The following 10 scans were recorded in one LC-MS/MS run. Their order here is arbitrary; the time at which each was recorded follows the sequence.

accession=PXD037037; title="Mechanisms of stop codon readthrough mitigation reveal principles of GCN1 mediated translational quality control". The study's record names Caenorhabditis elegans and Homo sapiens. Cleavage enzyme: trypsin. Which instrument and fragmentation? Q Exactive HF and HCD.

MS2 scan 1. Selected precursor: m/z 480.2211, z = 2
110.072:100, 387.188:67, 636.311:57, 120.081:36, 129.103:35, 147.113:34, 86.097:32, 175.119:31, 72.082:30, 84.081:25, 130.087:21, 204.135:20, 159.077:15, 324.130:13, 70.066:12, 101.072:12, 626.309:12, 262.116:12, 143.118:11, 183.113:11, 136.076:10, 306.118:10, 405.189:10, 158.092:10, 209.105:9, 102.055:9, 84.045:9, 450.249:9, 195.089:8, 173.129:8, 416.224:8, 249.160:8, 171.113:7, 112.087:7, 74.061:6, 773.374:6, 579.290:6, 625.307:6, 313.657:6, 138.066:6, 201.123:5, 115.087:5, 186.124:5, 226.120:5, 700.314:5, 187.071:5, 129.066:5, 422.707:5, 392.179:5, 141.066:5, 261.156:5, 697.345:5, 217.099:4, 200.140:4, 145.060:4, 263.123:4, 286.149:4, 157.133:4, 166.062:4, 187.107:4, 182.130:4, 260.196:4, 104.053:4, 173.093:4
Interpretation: DAHGEFQR - very strong
Identified fragments: 175.119 -> y1 | 450.249 -> y3 | 579.290 -> y4 | 636.311 -> y5 | 773.374 -> y6 | 387.188 -> y6++ | 422.707 -> y7++ | 187.071 -> b2 | 324.130 -> b3 | 158.092 -> y1-NH3 | 286.149 -> y2-NH3 | 306.118 -> b3-H2O | 159.077 -> a2 | 195.089 -> HG internal | 209.105 -> AH internal | 84.045 -> imm. E-H2O | 101.072 -> imm. Q | 102.055 -> imm. E | 110.072 -> imm. H | 112.087 -> imm. R-NH3 | 120.081 -> imm. F
RT: 14.1 min

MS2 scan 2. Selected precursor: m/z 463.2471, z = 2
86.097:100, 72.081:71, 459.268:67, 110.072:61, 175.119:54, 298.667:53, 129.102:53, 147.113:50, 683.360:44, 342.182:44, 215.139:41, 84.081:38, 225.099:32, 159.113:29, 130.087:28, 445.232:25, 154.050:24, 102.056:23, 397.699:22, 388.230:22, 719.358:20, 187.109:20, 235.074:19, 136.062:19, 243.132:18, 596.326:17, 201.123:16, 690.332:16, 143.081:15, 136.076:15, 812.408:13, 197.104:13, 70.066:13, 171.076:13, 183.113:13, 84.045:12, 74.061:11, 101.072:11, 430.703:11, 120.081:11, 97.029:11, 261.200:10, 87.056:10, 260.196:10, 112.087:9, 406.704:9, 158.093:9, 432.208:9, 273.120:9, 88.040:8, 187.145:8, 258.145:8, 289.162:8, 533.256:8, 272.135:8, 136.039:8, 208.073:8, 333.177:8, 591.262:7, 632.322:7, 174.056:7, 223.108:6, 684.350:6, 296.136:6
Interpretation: LESHAVNR - very strong
Identified fragments: 175.119 -> y1 | 289.162 -> y2 | 388.230 -> y3 | 459.268 -> y4 | 596.326 -> y5 | 298.667 -> y5++ | 683.360 -> y6 | 342.182 -> y6++ | 812.408 -> y7 | 406.704 -> y7++ | 243.132 -> b2 | 158.093 -> y1-NH3 | 272.135 -> y2-NH3 | 333.177 -> y6-H2O++ | 397.699 -> y7-H2O++ | 215.139 -> a2 | 197.104 -> SH-CO internal | 225.099 -> SH internal | 296.136 -> SHA internal | 72.081 -> imm. V | 84.045 -> imm. E-H2O | 86.097 -> imm. L/I | 87.056 -> imm. N | 102.056 -> imm. E | 110.072 -> imm. H | 112.087 -> imm. R-NH3
RT: 10.3 min

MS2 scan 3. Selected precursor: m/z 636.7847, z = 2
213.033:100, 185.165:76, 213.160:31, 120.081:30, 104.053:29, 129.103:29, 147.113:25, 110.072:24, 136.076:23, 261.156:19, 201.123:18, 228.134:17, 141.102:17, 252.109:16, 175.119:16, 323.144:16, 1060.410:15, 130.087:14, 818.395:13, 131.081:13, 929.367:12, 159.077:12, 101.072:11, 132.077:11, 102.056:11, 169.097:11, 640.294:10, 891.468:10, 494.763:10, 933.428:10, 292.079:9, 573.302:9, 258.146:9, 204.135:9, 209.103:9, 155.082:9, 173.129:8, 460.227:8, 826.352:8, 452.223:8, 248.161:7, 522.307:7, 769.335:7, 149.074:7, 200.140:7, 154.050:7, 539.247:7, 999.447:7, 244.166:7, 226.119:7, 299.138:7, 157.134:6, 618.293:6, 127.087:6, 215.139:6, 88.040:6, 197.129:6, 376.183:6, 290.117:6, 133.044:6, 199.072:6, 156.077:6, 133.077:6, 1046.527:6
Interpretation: LVMC(cam)ETYDNK - very strong
Identified fragments: 147.113 -> y1 | 261.156 -> y2 | 376.183 -> y3 | 539.247 -> y4 | 640.294 -> y5 | 769.335 -> y6 | 929.367 -> y7 | 1060.410 -> y8 | 213.160 -> b2 | 129.103 -> y1-H2O | 130.087 -> y1-NH3 | 185.165 -> a2 | 88.040 -> imm. D | 102.056 -> imm. E | 104.053 -> imm. M | 133.044 -> imm. C(cam) | 136.076 -> imm. Y
RT: 53.4 min

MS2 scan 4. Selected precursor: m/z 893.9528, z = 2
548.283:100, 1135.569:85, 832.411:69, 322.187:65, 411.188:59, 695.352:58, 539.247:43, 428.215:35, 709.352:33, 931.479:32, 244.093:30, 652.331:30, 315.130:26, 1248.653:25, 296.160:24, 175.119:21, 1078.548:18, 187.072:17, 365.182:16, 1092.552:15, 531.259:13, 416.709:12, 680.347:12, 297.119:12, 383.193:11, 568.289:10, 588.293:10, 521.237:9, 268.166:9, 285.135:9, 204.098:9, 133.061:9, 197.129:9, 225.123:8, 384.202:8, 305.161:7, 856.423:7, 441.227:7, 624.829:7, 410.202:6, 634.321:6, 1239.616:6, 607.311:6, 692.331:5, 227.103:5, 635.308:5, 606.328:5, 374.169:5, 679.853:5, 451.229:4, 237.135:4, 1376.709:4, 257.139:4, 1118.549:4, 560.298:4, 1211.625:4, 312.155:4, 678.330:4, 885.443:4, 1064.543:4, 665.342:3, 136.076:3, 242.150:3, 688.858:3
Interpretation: (pyro)-QLADQLGFVHFPEFR - very strong
Identified fragments: 175.119 -> y1 | 322.187 -> y2 | 451.229 -> y3 | 548.283 -> y4 | 695.352 -> y5 | 832.411 -> y6 | 931.479 -> y7 | 1078.548 -> y8 | 1135.569 -> y9 | 568.289 -> y9++ | 1248.653 -> y10 | 624.829 -> y10++ | 1376.709 -> y11 | 688.858 -> y11++ | 225.123 -> b2 | 296.160 -> b3 | 411.188 -> b4 | 539.247 -> b5 | 652.331 -> b6 | 709.352 -> b7 | 856.423 -> b8 | 1092.552 -> b10 | 1239.616 -> b11 | 305.161 -> y2-NH3 | 531.259 -> y4-NH3 | 678.330 -> y5-NH3 | 1118.549 -> y9-NH3 | 679.853 -> y11-H2O++ | 680.347 -> y11-NH3++ | 521.237 -> b5-H2O | 634.321 -> b6-H2O | 635.308 -> b6-NH3 | 692.331 -> b7-NH3 | 197.129 -> a2 | 268.166 -> a3 | 383.193 -> a4 | 1211.625 -> a11 | 885.443 -> precursor-NH3++ | 187.072 -> AD internal | 227.103 -> PE internal | 237.135 -> VH internal | 242.150 -> QL internal | 244.093 -> DQ internal | 257.139 -> HF-CO internal | 285.135 -> HF internal | 315.130 -> ADQ internal | 374.169 -> FPE internal | 384.202 -> FVH internal | 428.215 -> LADQ internal | 441.227 -> GFVH internal
RT: 143.2 min

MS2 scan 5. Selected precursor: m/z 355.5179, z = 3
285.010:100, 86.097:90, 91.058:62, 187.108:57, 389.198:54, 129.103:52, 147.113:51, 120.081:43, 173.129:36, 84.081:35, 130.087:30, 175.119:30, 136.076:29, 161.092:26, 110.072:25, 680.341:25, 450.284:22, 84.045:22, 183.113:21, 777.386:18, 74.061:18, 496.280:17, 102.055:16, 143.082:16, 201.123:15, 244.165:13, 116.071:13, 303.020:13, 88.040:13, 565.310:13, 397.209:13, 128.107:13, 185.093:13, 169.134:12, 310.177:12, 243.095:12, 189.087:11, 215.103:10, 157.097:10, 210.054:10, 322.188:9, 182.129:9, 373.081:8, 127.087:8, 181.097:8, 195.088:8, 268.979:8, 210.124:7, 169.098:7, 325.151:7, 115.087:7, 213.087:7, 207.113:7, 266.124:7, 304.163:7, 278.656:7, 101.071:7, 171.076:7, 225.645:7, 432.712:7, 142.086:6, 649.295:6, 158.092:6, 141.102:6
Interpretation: VTSPDDFRK - very strong
Identified fragments: 147.113 -> y1 | 74.061 -> y1++ | 450.284 -> y3 | 225.645 -> y3++ | 565.310 -> y4 | 680.341 -> y5 | 777.386 -> y6 | 389.198 -> y6++ | 432.712 -> y7++ | 201.123 -> b2 | 129.103 -> y1-H2O | 130.087 -> y1-NH3 | 183.113 -> b2-H2O | 173.129 -> a2 | 84.081 -> imm. K-NH3 | 88.040 -> imm. D | 120.081 -> imm. F
RT: 29.1 min

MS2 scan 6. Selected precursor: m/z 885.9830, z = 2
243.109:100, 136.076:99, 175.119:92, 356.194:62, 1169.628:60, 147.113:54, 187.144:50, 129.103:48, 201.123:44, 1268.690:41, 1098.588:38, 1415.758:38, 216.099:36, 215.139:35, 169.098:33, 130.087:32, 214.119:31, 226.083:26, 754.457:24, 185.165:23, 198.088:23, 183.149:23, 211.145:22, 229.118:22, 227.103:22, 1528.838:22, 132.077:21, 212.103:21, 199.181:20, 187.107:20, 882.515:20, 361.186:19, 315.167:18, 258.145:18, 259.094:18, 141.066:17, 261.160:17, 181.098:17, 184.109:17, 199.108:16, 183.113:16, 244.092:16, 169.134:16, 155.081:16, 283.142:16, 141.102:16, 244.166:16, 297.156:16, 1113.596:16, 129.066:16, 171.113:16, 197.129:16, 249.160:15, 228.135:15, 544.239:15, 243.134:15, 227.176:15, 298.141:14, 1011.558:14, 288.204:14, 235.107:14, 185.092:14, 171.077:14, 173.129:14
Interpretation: NQLFVASEQPNLAALR - very strong
Identified fragments: 175.119 -> y1 | 288.204 -> y2 | 754.457 -> y7 | 882.515 -> y8 | 1011.558 -> y9 | 1098.588 -> y10 | 1169.628 -> y11 | 1268.690 -> y12 | 1415.758 -> y13 | 1528.838 -> y14 | 243.109 -> b2 | 356.194 -> b3 | 226.083 -> b2-NH3 | 258.145 -> VAS internal
RT: 131.2 min

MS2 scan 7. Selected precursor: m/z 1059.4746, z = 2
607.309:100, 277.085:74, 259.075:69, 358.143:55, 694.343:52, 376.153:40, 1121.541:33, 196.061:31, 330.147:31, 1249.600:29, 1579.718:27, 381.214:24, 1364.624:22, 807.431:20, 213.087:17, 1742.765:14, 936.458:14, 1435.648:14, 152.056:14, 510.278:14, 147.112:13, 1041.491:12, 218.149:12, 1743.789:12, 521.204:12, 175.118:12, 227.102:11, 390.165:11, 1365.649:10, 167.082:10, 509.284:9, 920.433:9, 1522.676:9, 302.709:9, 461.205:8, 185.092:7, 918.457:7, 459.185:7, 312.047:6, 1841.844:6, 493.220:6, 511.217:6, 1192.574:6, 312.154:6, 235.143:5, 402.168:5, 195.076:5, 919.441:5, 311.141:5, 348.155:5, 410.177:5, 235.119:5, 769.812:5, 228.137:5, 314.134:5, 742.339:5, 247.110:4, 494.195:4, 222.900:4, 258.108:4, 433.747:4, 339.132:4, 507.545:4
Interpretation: EM(ox)VYGSADGAGQELSPEYAK - very strong
Identified fragments: 147.112 -> y1 | 218.149 -> y2 | 381.214 -> y3 | 607.309 -> y5 | 694.343 -> y6 | 807.431 -> y7 | 936.458 -> y8 | 1121.541 -> y10 | 1192.574 -> y11 | 1249.600 -> y12 | 1364.624 -> y13 | 1435.648 -> y14 | 1522.676 -> y15 | 1579.718 -> y16 | 1742.765 -> y17 | 1841.844 -> y18 | 277.085 -> b2 | 376.153 -> b3 | 493.220 -> y4-NH3 | 918.457 -> y8-H2O | 919.441 -> y8-NH3 | 213.087 -> b2-CH4SO | 259.075 -> b2-H2O | 312.154 -> b3-CH4SO | 358.143 -> b3-H2O | 521.204 -> b4-H2O | 348.155 -> a3 | 167.082 -> SP-H2O internal | 185.092 -> SP internal | 227.102 -> PE internal | 247.110 -> M(ox)V internal | 258.108 -> QE internal | 314.134 -> SPE internal | 390.165 -> PEY internal
RT: 80.9 min

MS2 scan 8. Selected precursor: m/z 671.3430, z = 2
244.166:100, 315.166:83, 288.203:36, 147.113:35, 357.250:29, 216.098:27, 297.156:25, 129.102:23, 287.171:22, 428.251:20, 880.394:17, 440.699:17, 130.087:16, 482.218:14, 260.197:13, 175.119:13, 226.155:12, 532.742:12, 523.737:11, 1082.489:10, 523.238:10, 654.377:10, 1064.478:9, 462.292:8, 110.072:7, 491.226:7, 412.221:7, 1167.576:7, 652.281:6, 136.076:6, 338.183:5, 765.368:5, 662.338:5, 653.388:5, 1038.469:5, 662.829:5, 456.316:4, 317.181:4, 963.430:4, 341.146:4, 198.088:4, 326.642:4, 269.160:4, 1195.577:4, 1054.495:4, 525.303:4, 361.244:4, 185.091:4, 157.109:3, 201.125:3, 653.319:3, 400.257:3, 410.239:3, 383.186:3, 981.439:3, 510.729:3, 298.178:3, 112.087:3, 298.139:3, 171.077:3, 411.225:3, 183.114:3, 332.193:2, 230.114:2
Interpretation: RHNDELDTTIK - very strong
Identified fragments: 147.113 -> y1 | 260.197 -> y2 | 361.244 -> y3 | 462.292 -> y4 | 523.238 -> b4 | 652.281 -> b5 | 326.642 -> b5++ | 765.368 -> b6 | 383.186 -> b6++ | 880.394 -> b7 | 440.699 -> b7++ | 981.439 -> b8 | 491.226 -> b8++ | 1082.489 -> b9 | 1195.577 -> b10 | 129.102 -> y1-H2O | 130.087 -> y1-NH3 | 1167.576 -> y10-H2O | 963.430 -> b8-H2O | 482.218 -> b8-H2O++ | 1064.478 -> b9-H2O | 532.742 -> b9-H2O++ | 1054.495 -> a9 | 662.338 -> precursor-H2O++ | 662.829 -> precursor-NH3++ | 110.072 -> imm. H | 112.087 -> imm. R-NH3
RT: 25.5 min

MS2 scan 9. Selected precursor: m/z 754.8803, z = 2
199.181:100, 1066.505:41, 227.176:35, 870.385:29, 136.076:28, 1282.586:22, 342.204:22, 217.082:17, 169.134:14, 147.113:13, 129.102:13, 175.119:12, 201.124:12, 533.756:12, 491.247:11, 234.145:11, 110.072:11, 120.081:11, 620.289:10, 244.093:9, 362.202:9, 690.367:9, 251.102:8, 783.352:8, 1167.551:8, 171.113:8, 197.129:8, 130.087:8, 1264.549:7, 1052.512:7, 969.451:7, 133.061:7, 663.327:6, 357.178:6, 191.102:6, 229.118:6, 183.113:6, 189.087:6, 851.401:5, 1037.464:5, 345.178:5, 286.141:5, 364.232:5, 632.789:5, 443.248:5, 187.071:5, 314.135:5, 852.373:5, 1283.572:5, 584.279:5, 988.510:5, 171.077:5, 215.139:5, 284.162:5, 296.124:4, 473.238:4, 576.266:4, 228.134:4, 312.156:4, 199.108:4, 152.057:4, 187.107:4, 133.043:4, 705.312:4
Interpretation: LIDTPVSYEEQSK - very strong
Identified fragments: 147.113 -> y1 | 234.145 -> y2 | 362.202 -> y3 | 491.247 -> y4 | 620.289 -> y5 | 783.352 -> y6 | 870.385 -> y7 | 969.451 -> y8 | 1066.505 -> y9 | 533.756 -> y9++ | 1167.551 -> y10 | 584.279 -> y10++ | 1282.586 -> y11 | 227.176 -> b2 | 342.204 -> b3 | 443.248 -> b4 | 129.102 -> y1-H2O | 130.087 -> y1-NH3 | 345.178 -> y3-NH3 | 473.238 -> y4-H2O | 852.373 -> y7-H2O | 632.789 -> y11-H2O++ | 199.181 -> a2 | 169.134 -> PV-CO internal | 171.113 -> TP-CO internal | 187.107 -> VS internal | 189.087 -> DT-CO internal | 197.129 -> PV internal | 199.108 -> TP internal | 201.124 -> ID-CO internal | 217.082 -> DT internal | 229.118 -> ID internal | 251.102 -> SY internal | 284.162 -> PVS internal | 296.124 -> DTP-H2O internal | 314.135 -> DTP internal | 576.266 -> PVSYE internal | 705.312 -> PVSYEE internal | 136.076 -> imm. Y
RT: 78.9 min

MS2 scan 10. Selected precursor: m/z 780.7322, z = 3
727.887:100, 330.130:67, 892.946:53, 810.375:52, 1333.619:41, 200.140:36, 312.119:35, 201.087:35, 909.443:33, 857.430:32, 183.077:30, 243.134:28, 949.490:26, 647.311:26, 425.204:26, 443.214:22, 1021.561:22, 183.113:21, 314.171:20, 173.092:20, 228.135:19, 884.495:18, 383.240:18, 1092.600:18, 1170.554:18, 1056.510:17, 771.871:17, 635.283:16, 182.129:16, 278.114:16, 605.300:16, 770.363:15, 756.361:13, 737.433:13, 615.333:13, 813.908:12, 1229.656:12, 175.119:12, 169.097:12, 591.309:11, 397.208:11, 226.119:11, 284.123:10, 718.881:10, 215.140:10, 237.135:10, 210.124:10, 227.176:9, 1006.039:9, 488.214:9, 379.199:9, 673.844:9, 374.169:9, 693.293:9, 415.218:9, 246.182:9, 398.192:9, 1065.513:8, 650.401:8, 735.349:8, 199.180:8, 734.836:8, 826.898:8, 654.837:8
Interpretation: EAELLASGDPQHAHFSGPLHVK - very strong
Identified fragments: 246.182 -> y2 | 383.240 -> y3 | 650.401 -> y6 | 737.433 -> y7 | 884.495 -> y8 | 1021.561 -> y9 | 1092.600 -> y10 | 1229.656 -> y11 | 615.333 -> y11++ | 727.887 -> y13++ | 813.908 -> y15++ | 857.430 -> y16++ | 892.946 -> y17++ | 949.490 -> y18++ | 1006.039 -> y19++ | 201.087 -> b2 | 330.130 -> b3 | 443.214 -> b4 | 718.881 -> y13-H2O++ | 183.077 -> b2-H2O | 312.119 -> b3-H2O | 425.204 -> b4-H2O | 173.092 -> a2 | 415.218 -> a4 | 199.180 -> LL-CO internal | 215.140 -> EL-CO internal | 226.119 -> PQ internal | 227.176 -> LL internal | 237.135 -> HV internal | 243.134 -> EL internal | 314.171 -> AEL internal
RT: 88.7 min